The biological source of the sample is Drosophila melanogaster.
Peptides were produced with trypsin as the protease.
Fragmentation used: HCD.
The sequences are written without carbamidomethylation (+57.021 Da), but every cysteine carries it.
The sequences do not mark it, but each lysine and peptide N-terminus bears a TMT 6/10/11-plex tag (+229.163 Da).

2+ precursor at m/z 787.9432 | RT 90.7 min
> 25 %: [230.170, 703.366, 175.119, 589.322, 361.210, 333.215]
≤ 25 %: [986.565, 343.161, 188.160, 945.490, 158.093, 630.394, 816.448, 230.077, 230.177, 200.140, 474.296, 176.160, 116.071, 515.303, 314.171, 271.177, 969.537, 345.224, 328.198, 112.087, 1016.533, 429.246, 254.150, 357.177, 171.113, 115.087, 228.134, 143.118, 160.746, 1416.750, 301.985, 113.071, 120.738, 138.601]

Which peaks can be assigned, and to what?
[(230.170, "whole tag"), (703.366, "b4"), (175.119, "y1"), (589.322, "b3"), (361.210, "b1"), (333.215, "a1"), (986.565, "y9"), (343.161, "IDN internal"), (945.490, "b6"), (158.093, "y1-NH3"), (630.394, "y6"), (816.448, "b5"), (230.077, "DN internal"), (200.140, "NI-CO internal"), (474.296, "b2"), (314.171, "IEA internal"), (271.177, "y2-NH3"), (969.537, "y9-NH3"), (345.224, "y3"), (328.198, "y3-NH3"), (112.087, "R-NH3 immonium"), (1016.533, "b7"), (429.246, "y4-NH3"), (357.177, "NIE internal"), (171.113, "GL internal"), (228.134, "NI internal"), (143.118, "GL-CO internal")]

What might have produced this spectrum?
MIDNIEALTGLR, 99%

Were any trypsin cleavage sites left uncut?
None were missed.